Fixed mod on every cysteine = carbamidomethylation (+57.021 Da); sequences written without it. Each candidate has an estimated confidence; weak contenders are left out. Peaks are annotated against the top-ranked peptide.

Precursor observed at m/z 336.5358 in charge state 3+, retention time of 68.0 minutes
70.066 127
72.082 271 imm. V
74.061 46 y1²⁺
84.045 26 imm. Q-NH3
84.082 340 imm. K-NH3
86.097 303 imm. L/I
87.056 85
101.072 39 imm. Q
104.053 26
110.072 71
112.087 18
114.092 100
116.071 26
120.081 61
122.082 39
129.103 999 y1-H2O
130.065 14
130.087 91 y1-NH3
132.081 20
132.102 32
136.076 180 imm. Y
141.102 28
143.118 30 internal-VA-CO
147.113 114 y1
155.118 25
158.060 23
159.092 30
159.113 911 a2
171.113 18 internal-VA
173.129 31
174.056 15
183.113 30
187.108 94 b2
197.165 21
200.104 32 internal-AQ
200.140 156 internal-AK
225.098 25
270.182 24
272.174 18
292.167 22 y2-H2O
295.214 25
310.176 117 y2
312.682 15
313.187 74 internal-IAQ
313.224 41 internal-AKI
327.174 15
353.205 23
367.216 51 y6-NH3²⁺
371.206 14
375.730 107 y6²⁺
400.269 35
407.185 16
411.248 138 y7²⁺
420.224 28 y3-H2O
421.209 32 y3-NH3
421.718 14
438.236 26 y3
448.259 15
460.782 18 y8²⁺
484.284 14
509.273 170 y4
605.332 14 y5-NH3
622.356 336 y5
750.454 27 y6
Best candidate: SVAKIAQYK - 99%
PTMs: none
Elemental formula: C46H78N12O13
Mass error: +4.4 ppm
Intensity explained: 82%
Backbone bonds with an ion: 8 of 8
Protein: Nucleoporin p54 (NUP54, Q7Z3B4)
Protein's organism: Homo sapiens
Neutral mass: 1006.586 Da
Residues the ladder does not order: none

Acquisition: Organism: Homo sapiens. The sample: material: glioblastoma cell line cells. The experiment used HCD for fragmentation.